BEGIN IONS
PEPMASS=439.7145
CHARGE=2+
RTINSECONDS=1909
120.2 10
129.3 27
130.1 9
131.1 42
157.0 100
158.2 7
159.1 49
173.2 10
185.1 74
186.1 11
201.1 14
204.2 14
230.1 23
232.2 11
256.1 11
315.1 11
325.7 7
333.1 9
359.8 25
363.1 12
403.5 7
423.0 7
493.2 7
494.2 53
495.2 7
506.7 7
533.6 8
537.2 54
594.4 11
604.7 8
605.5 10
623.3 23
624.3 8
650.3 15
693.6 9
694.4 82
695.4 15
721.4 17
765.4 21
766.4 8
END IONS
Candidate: LAAEMMGR [99%]
Mods: none
Elemental formula: C35H63N11O11S2
Calculated mass: 877.4150 Da
Error: -0.6 ppm
Explained intensity: 50%
Bond coverage: 6 of 7
Protein match: DNA-directed RNA polymerase subunit beta' (rpoC, A9W8N9)
Organism: Methylorubrum extorquens
Measured neutral mass: 877.414 Da
Stretches of unproven order: G7-R8
Ion assignments:
a2+ 157.0
y6+ 694.4
b2+ 185.1
y4+ 494.2
y5+ 623.3
y7+ 765.4
y6+ M+1 695.4
y3+ 363.1
b3+ 256.1
y2+ 232.2
y7+ M+1 766.4
y5+ M+1 624.3
y4+ M+1 495.2

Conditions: The specimen is from Methylorubrum extorquens PA1. The sample: strain: PA1; material: bacterial cells. Proteins were cut into peptides with trypsin. Acquisition: HCD on Orbitrap Fusion. The fragment scans are low resolution (about ±0.5 m/z).